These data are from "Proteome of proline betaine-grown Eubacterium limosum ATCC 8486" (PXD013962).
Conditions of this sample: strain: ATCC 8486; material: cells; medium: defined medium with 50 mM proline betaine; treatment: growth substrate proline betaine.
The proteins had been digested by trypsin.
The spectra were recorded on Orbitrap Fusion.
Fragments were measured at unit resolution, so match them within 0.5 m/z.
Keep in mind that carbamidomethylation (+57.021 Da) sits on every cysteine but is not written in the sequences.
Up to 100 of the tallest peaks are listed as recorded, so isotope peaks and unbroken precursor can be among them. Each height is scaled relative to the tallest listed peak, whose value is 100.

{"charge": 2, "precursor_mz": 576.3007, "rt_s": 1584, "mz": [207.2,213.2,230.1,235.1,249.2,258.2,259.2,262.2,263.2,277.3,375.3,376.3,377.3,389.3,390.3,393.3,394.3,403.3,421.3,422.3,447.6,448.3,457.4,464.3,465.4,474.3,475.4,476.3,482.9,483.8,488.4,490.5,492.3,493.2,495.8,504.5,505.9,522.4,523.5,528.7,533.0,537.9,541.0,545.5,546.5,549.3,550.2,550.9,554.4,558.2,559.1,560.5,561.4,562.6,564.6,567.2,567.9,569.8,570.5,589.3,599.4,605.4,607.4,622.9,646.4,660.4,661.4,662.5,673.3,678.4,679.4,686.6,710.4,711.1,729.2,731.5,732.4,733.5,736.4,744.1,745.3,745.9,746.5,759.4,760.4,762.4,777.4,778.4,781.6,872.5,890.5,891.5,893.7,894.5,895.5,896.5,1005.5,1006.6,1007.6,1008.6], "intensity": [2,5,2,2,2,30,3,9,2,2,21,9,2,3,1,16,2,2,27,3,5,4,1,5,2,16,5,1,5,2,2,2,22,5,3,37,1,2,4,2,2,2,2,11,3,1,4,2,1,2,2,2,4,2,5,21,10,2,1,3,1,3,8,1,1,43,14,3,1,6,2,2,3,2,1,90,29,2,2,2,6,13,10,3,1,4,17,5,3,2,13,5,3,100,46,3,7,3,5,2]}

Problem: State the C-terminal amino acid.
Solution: The residue is lysine (K).

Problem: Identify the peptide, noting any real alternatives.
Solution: SGLYADAVLDK
P(correct): 99%
Other possibilities: none in contention

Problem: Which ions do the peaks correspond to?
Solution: 262.2 = y2; 375.3 = y3; 474.3 = y4; 545.5 = y5; 660.4 = y6; 731.5 = y7; 894.5 = y8; 1007.6 = y9; 504.5 = y9 2+; 258.2 = b3; 421.3 = b4; 492.3 = b5; 607.4 = b6; 678.4 = b7; 777.4 = b8; 890.5 = b9; 1005.5 = b10; 403.3 = b4-H2O; 589.3 = b6-H2O; 759.4 = b8-H2O; 230.1 = a3; 393.3 = a4; 464.3 = a5; 567.2 = parent-H2O 2+; 422.3 = b4 isotope; 475.4 = y4 isotope; 493.2 = b5 isotope; 546.5 = y5 isotope; 661.4 = y6 isotope; 679.4 = b7 isotope; 732.4 = y7 isotope; 760.4 = b8-H2O isotope; 778.4 = b8 isotope; 891.5 = b9 isotope; 895.5 = y8 isotope; 1006.6 = b10 isotope; 1008.6 = y9 isotope

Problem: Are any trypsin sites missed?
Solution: Count: 0.

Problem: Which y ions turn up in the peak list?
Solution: y2, y3, y4, y5, y6, y7, y8 and y9.

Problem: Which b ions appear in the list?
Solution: b3, b4, b5, b6, b7, b8, b9 and b10.

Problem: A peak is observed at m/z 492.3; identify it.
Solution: The identity of the m/z 492.3 peak is b5: the first 5 residues (SGLYA), charge 1+.